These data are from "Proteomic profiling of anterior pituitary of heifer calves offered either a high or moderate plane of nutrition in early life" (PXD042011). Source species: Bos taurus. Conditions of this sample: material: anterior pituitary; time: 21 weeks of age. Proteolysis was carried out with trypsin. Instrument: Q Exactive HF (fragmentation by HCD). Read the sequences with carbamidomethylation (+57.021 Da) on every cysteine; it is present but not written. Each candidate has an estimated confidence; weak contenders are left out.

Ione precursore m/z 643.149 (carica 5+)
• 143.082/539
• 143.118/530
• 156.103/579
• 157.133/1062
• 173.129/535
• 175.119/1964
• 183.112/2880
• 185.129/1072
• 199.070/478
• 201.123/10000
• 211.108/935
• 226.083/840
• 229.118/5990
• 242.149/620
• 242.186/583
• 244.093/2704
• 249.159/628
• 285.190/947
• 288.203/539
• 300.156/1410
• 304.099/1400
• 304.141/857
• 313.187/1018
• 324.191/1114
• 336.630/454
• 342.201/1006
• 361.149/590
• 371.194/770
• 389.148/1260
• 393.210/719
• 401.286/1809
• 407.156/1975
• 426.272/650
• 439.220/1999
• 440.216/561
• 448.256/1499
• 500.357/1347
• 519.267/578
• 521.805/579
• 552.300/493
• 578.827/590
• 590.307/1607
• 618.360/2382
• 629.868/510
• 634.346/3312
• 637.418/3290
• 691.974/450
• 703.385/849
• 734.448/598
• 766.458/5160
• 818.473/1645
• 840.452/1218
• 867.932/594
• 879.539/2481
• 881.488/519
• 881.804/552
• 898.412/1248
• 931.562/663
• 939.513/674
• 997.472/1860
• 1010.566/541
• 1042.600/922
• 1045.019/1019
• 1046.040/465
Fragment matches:
175.119	y1
201.123	a2
211.108	b2-H2O
229.118	b2
242.149	int AGL
300.156	int DIA
313.187	int IAAG
324.191	b3-H2O
342.201	b3
371.194	int DIAA
439.220	b4-H2O
519.267	y4
552.300	b5-H2O
590.307	y5
703.385	y6
840.452	y7
867.932	y15^2+
881.488	y25^3+
939.513	y8
1010.566	y9
1045.019	y19^2+
Best hit: EVLDIAAGLIKPGVTTEEIDHAVHLACIAR (highly likely, 90%)
PTMs: only the fixed ones | Elemental formula: C141H235N39O44S | Backbone bonds with an ion: 12 of 29 | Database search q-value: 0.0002 | From protein: Methionine aminopeptidase 1 (METAP1, A6QLA4) | Location: 148-177 | Taxon: Bos taurus | Observed mass: 3210.709 Da
Looks chimeric with: LPGDVTEGEVISLGLPFGK (3+), giving y4 448.256, y6 618.360, y8 818.473, b9 898.412, y9 931.562